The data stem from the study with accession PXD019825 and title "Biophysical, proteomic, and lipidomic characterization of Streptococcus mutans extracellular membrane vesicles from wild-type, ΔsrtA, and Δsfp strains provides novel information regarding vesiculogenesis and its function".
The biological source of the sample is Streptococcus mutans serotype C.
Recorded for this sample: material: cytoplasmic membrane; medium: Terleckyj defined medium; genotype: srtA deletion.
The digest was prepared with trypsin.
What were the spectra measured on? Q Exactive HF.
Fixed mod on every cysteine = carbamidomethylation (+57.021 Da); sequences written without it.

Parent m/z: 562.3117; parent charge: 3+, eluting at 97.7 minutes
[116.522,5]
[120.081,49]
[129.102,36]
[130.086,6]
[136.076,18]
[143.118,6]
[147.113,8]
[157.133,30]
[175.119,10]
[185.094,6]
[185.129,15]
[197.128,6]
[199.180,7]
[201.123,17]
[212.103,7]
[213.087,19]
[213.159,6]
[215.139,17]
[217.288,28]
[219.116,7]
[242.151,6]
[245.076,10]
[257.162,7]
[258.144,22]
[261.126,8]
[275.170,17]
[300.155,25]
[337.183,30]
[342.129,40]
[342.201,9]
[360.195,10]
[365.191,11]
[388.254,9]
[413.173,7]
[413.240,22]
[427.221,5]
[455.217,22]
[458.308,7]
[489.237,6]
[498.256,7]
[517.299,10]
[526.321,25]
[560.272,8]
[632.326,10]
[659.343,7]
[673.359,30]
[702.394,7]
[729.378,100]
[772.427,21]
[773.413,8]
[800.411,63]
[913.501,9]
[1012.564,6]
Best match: LADIIM[Oxidation]VLAPDEIQK
Reliability: very high
Mods: oxidation on M6 | Chemical formula: C75H129N17O24S | Calculated monoisotopic mass: 1683.9117 Da | Mass error: +0.9 ppm | Explained intensity: 70% | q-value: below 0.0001 | Source protein: Ketol-acid reductoisomerase (NADP(+)) (ilvC, Q8DW43) | Protein's organism: Streptococcus mutans | Neutral mass: 1683.913 Da
Identified fragments: y1-18 = 129.102, y1-17 = 130.086, y1 = 147.113, a2 = 157.133, b2 = 185.129, internal PD = 213.087, internal VL = 213.159, internal IQ = 242.151, internal DE = 245.076, y2-18 = 257.162, y2-17 = 258.144, internal IM[Oxidation] = 261.126, y2 = 275.170, b3 = 300.155, internal PDE = 342.129, internal DII = 342.201, internal IM[Oxidation]V = 360.195, y6(2+) = 365.191, y3 = 388.254, b4 = 413.240, internal PDEI = 455.217, internal DIIM[Oxidation] = 489.237, y4 = 517.299, b5 = 526.321, y5 = 632.326, b6 = 673.359, y6 = 729.378, b7 = 772.427, y7 = 800.411, y8 = 913.501, y9 = 1012.564